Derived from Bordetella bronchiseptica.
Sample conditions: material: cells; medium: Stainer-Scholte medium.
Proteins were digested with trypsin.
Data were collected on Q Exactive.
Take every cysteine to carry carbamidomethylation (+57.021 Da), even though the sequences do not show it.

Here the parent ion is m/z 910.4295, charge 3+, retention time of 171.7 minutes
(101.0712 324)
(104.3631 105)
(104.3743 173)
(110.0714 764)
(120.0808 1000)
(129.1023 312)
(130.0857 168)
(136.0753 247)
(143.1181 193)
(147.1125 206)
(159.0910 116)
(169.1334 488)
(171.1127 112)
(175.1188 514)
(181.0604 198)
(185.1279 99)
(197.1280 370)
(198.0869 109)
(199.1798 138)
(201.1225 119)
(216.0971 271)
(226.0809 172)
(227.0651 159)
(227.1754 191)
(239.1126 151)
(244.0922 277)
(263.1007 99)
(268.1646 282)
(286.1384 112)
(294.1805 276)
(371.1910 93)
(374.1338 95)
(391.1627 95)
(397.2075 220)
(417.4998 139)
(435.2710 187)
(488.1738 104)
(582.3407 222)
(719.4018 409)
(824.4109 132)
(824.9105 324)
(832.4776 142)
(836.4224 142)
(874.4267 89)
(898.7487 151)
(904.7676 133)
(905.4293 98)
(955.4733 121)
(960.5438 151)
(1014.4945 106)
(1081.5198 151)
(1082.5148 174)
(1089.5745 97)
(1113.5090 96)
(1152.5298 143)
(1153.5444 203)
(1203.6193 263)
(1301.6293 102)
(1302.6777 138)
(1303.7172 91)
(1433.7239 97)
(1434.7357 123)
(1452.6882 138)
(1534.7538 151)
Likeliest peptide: QDFDSQVTHHTMVNEQLHFFLR
Confidence: good
Next best: none
Chemical formula: C121H177N35O36S; Matched intensity: 51%; From protein: Citrate synthase (gltA, A0ABR4RII2); Organism: Bordetella bronchiseptica; Observed mass: 2728.267 Da
Assigned peaks: 175.1188 [y1], 435.2710 [y3], 582.3407 [y4], 719.4018 [y5], 832.4776 [y6], 960.5438 [y7], 1089.5745 [y8], 1203.6193 [y9], 1302.6777 [y10], 1433.7239 [y11], 1534.7538 [y12], 836.4224 [y13²⁺], 955.4733 [y15²⁺], 244.0922 [b2], 391.1627 [b3], 226.0809 [b2-H2O], 227.0651 [b2-NH3], 374.1338 [b3-NH3], 488.1738 [b4-H2O], 101.0712 [a1], 216.0971 [a2], 904.7676 [precursor-NH3³⁺], 201.1225 [internal VT], 239.1126 [internal TH], 263.1007 [internal DF], 371.1910 [internal EQL], 110.0714 [imm(H)], 120.0808 [imm(F)], 1434.7357 [y11 M+1]